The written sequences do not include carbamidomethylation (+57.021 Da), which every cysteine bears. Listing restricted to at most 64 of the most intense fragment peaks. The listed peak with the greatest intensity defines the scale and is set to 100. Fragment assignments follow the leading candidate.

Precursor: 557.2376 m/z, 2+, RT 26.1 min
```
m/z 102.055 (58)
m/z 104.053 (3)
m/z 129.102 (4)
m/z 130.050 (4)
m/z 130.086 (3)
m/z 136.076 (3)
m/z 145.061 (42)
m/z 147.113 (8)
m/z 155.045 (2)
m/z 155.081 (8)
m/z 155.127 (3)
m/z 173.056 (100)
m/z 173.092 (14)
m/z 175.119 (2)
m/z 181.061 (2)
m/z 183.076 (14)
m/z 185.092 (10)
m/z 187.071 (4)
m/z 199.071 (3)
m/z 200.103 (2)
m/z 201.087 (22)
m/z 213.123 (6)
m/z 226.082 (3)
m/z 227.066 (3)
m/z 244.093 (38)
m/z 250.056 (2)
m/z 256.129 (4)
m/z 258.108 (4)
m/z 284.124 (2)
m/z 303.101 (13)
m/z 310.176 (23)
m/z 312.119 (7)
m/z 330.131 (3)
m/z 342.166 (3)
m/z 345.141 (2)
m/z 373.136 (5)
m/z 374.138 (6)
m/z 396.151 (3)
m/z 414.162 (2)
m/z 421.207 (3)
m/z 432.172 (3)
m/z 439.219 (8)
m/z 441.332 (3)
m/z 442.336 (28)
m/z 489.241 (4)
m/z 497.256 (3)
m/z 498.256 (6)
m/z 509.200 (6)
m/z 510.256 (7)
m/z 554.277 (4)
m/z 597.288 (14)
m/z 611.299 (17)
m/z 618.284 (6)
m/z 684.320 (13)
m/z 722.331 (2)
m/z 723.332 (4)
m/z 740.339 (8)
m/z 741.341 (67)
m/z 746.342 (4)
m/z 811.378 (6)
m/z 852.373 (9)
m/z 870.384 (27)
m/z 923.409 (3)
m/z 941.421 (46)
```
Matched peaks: 147.113 y1, 310.176 y2, 439.219 y3, 510.256 y4, 597.288 y5, 684.320 y6, 741.341 y7, 870.384 y8, 941.421 y9, 173.056 b1, 244.093 b2, 373.136 b3, 129.102 y1-H2O, 130.086 y1-NH3, 421.207 y3-H2O, 723.332 y7-H2O, 852.373 y8-H2O, 923.409 y9-H2O, 226.082 b2-H2O, 145.061 a1, 345.141 a3, 173.092 internal AE-CO, 183.076 internal AE-H2O, 187.071 internal EG, 201.087 internal AE, 258.108 internal AEG, 102.055 E immonium, 136.076 Y immonium
Potential peptides:
* [+43.0058]-EAEGSSAEYK, 0.99
Modified residues: carbamylation on the N-terminus; Precursor mass error: -1.4 ppm; Bonds covered: 9 of 9; Protein's organism: Homo sapiens; Stretches of unproven order: none

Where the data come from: The sample was sourced from Homo sapiens. Sample conditions: material: cells; strain: 143B.TK- and its rho0 derivative (mixed); method: SILAC labelling, Q Exactive; silac mix: rho0 cells versus parental 143B.TK- cells. Digestion of the proteins employed trypsin. MS2 fragmentation method: HCD.